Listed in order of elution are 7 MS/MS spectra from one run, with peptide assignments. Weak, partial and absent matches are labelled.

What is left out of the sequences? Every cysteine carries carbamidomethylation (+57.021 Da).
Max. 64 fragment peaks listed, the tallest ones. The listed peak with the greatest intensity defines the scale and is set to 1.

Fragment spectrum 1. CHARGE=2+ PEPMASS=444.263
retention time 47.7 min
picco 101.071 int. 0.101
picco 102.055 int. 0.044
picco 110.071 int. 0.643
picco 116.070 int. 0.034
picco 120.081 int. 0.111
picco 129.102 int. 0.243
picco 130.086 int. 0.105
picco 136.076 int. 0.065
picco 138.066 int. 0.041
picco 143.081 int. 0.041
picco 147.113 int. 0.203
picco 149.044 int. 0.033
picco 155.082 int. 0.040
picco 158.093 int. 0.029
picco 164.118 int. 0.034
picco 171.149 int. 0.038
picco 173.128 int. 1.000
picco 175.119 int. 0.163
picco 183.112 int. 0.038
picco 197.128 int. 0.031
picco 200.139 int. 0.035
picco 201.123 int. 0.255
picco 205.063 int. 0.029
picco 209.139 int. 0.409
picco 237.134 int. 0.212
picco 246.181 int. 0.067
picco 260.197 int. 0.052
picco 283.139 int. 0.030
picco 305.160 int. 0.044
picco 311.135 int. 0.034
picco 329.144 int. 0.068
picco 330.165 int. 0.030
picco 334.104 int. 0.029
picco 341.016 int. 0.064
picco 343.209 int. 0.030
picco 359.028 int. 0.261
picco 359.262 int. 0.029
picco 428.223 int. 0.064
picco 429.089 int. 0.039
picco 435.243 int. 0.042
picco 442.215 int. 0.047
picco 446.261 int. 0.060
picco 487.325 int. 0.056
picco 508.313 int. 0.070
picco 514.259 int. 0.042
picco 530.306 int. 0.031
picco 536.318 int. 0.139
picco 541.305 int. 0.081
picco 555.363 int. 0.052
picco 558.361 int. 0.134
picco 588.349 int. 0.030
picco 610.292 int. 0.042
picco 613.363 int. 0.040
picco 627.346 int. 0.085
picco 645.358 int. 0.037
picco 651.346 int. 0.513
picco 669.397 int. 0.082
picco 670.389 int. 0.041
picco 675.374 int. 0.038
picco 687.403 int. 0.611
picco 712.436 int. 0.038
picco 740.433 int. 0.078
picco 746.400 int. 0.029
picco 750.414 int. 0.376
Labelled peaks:
147.113: y1
246.181: y2
359.262: y3
487.325: y5
558.361: y6
687.403: y7
201.123: b2
330.165: b3
129.102: y1-H2O
130.086: y1-NH3
669.397: y7-H2O
183.112: b2-H2O
173.128: a2
329.144: int(EAGA)
102.055: imm E
Assignment: TVEAGAIVK 0.90
Chemical formula: C39H70N10O13
Cleavages seen: 6 of 8
Precursor neutral mass: 886.511 Da

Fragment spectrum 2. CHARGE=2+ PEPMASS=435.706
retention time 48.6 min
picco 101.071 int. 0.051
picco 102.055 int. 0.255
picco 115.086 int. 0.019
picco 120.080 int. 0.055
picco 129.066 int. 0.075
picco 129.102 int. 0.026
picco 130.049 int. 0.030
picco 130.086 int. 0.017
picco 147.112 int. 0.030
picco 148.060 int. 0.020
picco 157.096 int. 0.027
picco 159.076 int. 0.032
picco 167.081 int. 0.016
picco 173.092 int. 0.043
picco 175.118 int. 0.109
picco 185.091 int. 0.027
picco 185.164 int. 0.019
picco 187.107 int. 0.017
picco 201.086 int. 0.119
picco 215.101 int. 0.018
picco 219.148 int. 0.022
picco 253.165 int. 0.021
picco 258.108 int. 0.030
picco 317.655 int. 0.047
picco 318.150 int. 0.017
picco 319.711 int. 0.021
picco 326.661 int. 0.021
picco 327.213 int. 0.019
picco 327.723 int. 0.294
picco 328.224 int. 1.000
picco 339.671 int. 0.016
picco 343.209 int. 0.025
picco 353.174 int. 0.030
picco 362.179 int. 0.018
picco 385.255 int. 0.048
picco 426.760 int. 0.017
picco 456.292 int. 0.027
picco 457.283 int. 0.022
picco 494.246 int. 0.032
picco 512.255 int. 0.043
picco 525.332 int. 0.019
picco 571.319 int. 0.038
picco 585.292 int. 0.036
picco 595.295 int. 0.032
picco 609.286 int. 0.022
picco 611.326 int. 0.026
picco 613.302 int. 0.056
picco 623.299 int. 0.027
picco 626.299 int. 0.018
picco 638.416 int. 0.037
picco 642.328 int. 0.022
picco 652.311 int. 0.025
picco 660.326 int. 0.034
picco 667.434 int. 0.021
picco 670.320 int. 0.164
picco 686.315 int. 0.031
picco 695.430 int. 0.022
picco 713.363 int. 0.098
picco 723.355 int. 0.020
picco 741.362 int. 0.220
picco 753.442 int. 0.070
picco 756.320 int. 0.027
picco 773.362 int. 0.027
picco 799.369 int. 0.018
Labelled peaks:
147.112: y1
512.255: y4
613.302: y5
670.320: y6
799.369: y7
201.086: b2
258.108: b3
129.102: y1-H2O
130.086: y1-NH3
595.295: y5-H2O
652.311: y6-H2O
326.661: y6-H2O^2
173.092: a2
102.055: imm E
120.080: imm F
Assignment: AEGTM(+15.99)AFK 0.85 or none of these 0.15
Chemical formula: C37H59N9O13S
Cleavages seen: 5 of 7
Protein match: DUF4302 domain-containing protein (BatF92_45000, A0A174TDP8)
Precursor neutral mass: 869.397 Da

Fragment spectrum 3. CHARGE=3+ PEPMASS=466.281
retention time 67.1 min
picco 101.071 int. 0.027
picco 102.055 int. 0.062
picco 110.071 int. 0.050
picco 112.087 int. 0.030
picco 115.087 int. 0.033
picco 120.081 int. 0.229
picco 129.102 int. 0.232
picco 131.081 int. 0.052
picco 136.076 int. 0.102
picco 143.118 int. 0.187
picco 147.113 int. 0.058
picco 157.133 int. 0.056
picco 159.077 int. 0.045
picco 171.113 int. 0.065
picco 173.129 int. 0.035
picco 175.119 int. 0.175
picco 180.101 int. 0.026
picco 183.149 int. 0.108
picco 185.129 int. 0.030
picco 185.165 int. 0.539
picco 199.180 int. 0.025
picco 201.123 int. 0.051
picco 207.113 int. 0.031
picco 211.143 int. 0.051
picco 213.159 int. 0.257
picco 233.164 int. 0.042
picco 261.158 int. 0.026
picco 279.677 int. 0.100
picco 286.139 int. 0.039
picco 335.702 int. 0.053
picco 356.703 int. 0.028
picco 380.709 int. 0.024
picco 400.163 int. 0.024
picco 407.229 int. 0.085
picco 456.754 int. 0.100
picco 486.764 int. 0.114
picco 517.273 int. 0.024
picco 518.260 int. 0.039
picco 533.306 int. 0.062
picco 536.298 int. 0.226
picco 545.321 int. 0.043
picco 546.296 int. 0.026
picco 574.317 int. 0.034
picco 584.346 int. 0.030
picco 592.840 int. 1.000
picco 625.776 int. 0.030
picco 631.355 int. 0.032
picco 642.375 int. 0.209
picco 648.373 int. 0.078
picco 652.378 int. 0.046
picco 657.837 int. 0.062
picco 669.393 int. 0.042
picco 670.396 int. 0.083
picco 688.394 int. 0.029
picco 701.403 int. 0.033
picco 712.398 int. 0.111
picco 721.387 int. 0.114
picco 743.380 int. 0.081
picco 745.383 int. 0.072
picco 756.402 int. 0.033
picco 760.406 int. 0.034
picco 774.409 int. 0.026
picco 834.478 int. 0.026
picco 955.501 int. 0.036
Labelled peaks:
175.119: y1
533.306: y5
745.383: y7
486.764: y9^2
536.298: y10^2
592.840: y11^2
642.375: y12^2
213.159: b2
955.501: y9-NH3
185.165: a2
131.081: int(SA-CO)
143.118: int(VA-CO)
157.133: int(AL-CO)
159.077: int(SA)
171.113: int(VA)
185.129: int(AL)
112.087: imm R-NH3
Assignment: IVLVARPDSSALR 0.98
Chemical formula: C61H109N19O18
Cleavages seen: 7 of 12
Precursor neutral mass: 1395.821 Da

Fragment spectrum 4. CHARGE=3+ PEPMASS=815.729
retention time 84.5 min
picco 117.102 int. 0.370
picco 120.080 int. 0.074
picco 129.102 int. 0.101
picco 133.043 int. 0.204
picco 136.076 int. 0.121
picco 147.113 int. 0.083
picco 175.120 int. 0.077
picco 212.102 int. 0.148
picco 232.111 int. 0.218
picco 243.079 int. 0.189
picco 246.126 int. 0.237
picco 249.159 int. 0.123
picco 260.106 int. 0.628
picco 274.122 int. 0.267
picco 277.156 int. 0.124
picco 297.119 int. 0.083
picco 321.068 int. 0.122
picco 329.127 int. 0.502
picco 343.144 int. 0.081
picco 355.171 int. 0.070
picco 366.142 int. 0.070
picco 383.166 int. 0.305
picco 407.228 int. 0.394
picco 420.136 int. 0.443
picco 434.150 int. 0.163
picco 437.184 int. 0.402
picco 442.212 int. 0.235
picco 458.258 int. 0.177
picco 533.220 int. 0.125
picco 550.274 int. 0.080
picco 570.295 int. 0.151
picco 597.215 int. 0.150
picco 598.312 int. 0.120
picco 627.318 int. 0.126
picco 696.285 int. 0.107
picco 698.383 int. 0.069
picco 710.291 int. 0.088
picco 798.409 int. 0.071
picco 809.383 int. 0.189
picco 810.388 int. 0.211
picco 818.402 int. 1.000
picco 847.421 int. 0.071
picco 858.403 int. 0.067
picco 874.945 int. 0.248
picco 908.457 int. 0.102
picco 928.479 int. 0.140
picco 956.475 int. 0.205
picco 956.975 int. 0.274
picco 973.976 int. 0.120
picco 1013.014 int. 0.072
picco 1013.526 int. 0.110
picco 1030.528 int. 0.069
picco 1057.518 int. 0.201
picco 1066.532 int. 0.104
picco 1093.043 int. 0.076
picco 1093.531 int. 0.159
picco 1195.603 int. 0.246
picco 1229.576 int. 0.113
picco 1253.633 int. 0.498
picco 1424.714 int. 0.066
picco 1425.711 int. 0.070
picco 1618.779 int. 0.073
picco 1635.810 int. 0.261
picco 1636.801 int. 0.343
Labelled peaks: none
Assignment: unidentified
Precursor neutral mass: 2444.165 Da

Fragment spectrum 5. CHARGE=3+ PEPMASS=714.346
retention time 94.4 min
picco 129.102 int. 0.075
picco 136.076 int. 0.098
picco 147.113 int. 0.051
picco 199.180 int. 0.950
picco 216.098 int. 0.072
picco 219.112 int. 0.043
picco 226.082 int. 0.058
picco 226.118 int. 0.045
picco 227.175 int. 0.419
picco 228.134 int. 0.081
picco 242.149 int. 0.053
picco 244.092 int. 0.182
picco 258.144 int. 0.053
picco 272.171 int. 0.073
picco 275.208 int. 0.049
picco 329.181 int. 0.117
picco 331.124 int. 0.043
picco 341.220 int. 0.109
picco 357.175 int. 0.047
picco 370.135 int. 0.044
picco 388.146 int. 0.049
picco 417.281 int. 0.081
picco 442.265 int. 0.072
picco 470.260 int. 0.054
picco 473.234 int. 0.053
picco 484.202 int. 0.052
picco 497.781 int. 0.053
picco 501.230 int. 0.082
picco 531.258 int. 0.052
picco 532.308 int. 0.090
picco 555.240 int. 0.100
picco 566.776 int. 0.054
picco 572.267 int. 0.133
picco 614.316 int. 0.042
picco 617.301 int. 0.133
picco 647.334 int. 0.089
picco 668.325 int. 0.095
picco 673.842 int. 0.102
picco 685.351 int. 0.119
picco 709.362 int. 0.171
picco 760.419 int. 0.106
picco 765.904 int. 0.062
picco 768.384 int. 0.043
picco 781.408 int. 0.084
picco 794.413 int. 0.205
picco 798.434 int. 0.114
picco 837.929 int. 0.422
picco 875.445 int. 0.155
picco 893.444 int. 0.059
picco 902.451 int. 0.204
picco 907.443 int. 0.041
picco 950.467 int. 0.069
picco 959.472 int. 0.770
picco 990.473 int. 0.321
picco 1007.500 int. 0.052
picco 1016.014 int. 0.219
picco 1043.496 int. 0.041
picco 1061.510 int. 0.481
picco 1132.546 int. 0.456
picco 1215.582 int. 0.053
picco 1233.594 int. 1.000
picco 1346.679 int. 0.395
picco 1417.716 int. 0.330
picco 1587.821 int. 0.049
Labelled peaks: none
Assignment: no peptide assigned
Precursor neutral mass: 2140.016 Da

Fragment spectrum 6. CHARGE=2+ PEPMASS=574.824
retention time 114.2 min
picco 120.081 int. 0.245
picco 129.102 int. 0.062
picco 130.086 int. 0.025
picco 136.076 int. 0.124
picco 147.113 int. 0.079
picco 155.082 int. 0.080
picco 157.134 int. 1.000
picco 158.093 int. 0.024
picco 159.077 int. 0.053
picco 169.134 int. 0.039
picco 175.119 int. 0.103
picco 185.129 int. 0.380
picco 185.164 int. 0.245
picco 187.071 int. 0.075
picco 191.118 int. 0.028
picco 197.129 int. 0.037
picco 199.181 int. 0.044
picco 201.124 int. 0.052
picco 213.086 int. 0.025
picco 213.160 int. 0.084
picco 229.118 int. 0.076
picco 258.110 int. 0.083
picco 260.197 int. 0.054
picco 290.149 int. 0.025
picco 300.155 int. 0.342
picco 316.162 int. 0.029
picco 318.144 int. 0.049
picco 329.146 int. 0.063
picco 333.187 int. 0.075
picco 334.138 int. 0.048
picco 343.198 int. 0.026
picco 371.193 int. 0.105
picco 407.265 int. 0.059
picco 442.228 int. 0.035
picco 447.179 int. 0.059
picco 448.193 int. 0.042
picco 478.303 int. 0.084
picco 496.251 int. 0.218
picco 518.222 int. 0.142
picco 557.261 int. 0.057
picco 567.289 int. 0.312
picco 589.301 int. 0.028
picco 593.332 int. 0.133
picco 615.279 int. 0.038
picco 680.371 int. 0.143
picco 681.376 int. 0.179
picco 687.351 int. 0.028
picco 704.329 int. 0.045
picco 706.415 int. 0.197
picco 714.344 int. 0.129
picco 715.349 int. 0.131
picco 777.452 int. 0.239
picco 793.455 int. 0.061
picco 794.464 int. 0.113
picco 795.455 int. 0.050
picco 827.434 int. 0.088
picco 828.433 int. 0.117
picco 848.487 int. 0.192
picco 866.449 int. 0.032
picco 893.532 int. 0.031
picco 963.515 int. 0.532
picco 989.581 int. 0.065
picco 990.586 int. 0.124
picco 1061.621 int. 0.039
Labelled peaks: none
Assignment: unassigned
Precursor neutral mass: 1147.633 Da
Part of the spectrum fits: ALDAAIDAFLK [z=2] - y1 147.113, b2 185.129, y2 260.197, b3 300.155, b4 371.193, y3 407.265, b5 442.228, y4 478.303, y5 593.332, y6 706.415, y7 777.452, y8 848.487, y9 963.515

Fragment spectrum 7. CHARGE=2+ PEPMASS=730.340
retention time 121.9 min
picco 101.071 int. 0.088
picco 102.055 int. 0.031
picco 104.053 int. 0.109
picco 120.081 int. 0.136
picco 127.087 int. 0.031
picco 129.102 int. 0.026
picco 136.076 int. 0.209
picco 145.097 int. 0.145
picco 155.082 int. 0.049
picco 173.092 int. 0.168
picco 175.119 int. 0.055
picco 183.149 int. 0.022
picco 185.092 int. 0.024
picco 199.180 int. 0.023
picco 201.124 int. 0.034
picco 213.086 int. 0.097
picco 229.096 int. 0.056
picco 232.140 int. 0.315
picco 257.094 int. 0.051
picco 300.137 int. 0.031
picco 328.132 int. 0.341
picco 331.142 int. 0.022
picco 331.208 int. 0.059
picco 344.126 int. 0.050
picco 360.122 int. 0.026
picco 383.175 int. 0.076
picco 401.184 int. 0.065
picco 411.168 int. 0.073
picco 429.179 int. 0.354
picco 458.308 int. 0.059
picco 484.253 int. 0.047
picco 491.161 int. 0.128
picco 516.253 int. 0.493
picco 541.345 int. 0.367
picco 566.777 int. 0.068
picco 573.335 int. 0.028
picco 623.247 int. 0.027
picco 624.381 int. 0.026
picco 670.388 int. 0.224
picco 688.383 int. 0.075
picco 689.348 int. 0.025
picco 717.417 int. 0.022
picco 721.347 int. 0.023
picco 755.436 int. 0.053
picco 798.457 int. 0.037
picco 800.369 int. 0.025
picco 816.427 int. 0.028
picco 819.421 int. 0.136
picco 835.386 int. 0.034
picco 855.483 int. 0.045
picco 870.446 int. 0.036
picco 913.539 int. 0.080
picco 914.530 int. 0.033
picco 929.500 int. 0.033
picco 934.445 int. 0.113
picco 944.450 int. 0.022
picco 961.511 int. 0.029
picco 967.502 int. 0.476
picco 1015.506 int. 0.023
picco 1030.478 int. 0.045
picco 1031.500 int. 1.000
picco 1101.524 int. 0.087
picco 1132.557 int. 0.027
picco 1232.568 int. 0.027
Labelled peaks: none
Assignment: not identified
Precursor neutral mass: 1458.665 Da

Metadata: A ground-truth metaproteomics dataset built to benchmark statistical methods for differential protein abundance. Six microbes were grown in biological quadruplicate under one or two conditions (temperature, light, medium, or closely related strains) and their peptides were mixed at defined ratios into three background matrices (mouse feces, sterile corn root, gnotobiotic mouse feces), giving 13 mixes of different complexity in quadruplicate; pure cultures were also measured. The digestion used trypsin. Fragmentation: HCD; instrument: Orbitrap Exploris 480.